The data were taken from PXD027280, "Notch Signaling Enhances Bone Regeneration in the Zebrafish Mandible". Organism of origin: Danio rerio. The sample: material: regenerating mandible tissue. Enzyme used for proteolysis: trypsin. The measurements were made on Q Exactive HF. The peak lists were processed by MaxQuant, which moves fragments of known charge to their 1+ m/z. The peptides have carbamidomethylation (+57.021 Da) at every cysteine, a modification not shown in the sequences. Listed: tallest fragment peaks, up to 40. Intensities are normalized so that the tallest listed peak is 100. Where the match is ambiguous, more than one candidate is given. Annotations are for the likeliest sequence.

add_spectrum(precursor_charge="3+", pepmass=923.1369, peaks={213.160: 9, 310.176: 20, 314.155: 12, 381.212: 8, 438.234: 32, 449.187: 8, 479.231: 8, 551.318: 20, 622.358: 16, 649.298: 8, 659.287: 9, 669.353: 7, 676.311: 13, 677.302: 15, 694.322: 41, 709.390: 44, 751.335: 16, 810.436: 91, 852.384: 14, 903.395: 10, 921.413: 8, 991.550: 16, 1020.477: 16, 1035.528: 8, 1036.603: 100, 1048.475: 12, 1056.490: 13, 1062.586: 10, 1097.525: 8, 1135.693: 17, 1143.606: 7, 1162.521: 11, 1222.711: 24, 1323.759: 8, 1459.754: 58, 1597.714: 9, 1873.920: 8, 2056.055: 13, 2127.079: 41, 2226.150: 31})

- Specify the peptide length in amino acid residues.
  27 residues in total.

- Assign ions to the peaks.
  310.176 y2 +YK
381.212 y3 +A
438.234 y4 +G
551.318 y5 +I
622.358 y6 +A
709.390 y7 +S
810.436 y8 +T
1036.603 y10 +LL
1222.711 y12 +SV
1323.759 y13 +T
479.231 b4
694.322 b6 +TN
1048.475 b9 +PEQ
1162.521 b11 +GG
2056.055 y21-H2O
314.155 b3-H2O
676.311 b6-H2O
677.302 b6-NH3
903.395 b8-NH3
1020.477 a9
213.160 internal-VL

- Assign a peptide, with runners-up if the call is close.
  1. ISMFTNPEQGGPANTSVLLTSAIGAYK: confident